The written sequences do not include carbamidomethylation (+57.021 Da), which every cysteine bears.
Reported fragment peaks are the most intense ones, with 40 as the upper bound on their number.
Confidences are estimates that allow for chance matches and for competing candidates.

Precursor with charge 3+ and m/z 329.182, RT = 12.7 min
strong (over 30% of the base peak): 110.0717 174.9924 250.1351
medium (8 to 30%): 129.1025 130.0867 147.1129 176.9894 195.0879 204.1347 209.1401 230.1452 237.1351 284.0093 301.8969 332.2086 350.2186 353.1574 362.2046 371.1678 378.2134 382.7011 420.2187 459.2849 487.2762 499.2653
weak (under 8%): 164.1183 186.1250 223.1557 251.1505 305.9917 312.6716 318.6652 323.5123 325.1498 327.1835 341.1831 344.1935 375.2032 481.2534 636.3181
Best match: HVLHHGTGK - 0.99
Modified residues: none
Chemical formula: C43H68N16O11
Cleavages seen: 7 of 8
Protein: Ubiquitin carboxyl-terminal hydrolase 39 (USP39, Q53GS9)
Measured neutral mass: 984.524 Da
Order not fixed by the main ion series: H1-V2
Interpreted peaks:
imm(H) 110.0717
y1-H2O 129.1025
y1-NH3 130.0867
y1 147.1129
y2-H2O 186.1250
HG internal 195.0879
y2 204.1347
a2 209.1401
LH-CO internal 223.1557
b2 237.1351
y5^2 250.1351
LH internal 251.1505
b5^2 312.6716
y6^2 318.6652
b3-H2O 332.2086
b6^2 341.1831
y4-H2O 344.1935
b3 350.2186
HGTG internal 353.1574
y4 362.2046
y7^2 375.2032
b7-H2O^2 382.7011
b8^2 420.2187
a4 459.2849
y5-H2O 481.2534
b4 487.2762
y5 499.2653
y6 636.3181

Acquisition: The sample originates from Homo sapiens. Spectra were acquired by HCD fragmentation.